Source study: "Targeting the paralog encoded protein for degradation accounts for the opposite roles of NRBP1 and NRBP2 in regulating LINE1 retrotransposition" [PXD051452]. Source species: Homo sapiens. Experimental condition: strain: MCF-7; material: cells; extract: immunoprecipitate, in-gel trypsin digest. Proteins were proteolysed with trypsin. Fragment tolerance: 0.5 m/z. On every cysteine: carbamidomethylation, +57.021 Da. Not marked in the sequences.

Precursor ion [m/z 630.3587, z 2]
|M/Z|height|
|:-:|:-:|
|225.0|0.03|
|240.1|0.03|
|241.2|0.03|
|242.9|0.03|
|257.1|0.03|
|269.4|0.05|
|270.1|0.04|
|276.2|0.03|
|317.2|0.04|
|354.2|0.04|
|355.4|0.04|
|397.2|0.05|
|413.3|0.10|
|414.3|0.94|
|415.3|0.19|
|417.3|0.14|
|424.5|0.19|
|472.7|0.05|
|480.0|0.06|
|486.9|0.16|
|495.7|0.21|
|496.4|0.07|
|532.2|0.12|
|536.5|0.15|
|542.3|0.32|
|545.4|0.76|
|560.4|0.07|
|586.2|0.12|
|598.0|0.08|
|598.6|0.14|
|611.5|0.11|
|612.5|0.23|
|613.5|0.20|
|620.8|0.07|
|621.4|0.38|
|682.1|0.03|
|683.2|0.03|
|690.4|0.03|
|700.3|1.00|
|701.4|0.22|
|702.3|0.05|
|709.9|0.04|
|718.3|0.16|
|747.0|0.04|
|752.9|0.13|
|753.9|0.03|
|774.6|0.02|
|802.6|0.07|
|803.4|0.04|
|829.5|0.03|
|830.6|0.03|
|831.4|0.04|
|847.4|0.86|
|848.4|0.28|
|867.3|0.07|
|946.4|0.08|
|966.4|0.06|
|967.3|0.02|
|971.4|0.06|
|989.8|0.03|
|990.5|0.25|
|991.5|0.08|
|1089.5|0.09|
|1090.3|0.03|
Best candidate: GIVE(+14.02)FASKPAAR [90%]
Mods: methylation on E4
Molecular formula: C57H94N16O16
Calculated mass: 1258.7034 Da
Share of listed intensity explained: 71%
Bonds covered: 7 of 11
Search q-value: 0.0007
Neutral mass: 1258.703 Da
Annotated peaks: 270.1 is b3; 317.2 is y3; 397.2 is y4-NH3; 413.3 is b4; 414.3 is y4; 415.3 is y4 isotope; 424.5 is y8++; 486.9 is y9-H2O++; 495.7 is y9++; 532.2 is a5; 542.3 is y5; 545.4 is y10++; 560.4 is b5; 621.4 is precursor-H2O++; 690.4 is a7; 700.3 is y7; 701.4 is y7 isotope; 718.3 is b7; 847.4 is y8; 848.4 is y8 isotope; 990.5 is y9; 991.5 is y9 isotope; 1089.5 is y10; 1090.3 is y10 isotope